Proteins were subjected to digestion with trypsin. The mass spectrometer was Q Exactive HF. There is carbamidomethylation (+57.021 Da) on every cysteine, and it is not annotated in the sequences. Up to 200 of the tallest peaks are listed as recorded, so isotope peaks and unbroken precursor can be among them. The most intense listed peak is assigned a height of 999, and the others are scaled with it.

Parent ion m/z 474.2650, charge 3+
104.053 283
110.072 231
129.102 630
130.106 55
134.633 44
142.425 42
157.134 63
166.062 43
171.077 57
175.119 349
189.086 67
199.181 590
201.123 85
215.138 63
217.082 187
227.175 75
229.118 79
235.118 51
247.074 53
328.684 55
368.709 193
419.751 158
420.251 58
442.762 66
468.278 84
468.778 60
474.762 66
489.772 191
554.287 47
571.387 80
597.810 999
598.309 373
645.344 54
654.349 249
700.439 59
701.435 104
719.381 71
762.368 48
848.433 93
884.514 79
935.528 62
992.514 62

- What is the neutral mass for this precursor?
  Subtract 1.00728 from the m/z and multiply the result by 3: 1419.773 Da.

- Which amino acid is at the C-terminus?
  Arginine, i.e. R.

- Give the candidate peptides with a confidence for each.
  * LISEIEYRLER (confidence 0.99)

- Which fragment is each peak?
  y1 +R	175.119
y5++	368.709
y7++ +IE	489.772
y8++ +E	554.287
y9++ +S	597.810
y10++ +I	654.349
b2 +LI	227.175
b7	848.433
y5-NH3	719.381
y10-H2O++	645.344
a2	199.181
internal SE-CO	189.086
internal IS	201.123
internal SE	217.082
y9++ iso1	598.309

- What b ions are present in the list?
  b2 and b7.

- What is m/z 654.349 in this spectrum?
  Peak at m/z 654.349, assigned y10++: the last 10 residues (ISEIEYRLER), charge 2+.